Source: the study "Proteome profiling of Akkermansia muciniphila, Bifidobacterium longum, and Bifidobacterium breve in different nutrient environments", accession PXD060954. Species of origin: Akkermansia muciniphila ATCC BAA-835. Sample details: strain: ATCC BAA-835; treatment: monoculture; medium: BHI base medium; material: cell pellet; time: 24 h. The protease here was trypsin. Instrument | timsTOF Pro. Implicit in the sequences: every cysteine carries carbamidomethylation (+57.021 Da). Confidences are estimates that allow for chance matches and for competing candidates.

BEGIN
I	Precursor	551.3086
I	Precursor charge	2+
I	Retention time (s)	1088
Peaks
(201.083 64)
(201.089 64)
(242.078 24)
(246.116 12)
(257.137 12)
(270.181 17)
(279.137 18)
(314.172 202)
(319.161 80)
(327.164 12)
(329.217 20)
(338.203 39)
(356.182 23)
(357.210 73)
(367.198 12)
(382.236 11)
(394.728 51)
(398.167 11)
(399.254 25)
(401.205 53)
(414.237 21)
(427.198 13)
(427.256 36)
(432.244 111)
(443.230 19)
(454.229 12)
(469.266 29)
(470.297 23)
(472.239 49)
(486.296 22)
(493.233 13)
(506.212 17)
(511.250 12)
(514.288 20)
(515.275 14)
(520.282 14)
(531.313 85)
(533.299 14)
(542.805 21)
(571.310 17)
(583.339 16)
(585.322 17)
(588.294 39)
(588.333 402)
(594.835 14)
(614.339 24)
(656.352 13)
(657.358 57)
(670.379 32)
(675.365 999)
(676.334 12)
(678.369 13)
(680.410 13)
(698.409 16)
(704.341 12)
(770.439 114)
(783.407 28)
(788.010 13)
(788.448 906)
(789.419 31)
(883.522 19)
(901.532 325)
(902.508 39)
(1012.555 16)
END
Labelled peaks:
675.365	y(7)
788.448	y(8)
588.333	y(6)
901.532	y(9)
314.172	b(3)
770.439	y(8)-H2O
432.244	y(4)
531.313	y(5)
319.161	y(3)
201.089	b(2)
657.358	y(7)-H2O
394.728	y(8) 2+
427.256	b(4)
670.379	b(7)
414.237	y(4)-H2O
542.805	p-NH3 2+
514.288	b(5)
883.522	y(9)-H2O
270.181	internal-GVL
571.310	b(6)
1012.555	y(10)-H2O
Match: AEILSGVLDGK (prob. 99%)
Modified residues: none
Formula: C48H84N12O17
Calculated monoisotopic mass: 1100.6077 Da
Mass error: -4.6 ppm
Intensity explained: 79%
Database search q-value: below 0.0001
Protein match: Chorismate synthase (aroC, B2UNJ5)
Residues: 64-74
Order not fixed by the main ion series: A1-E2, D9-K11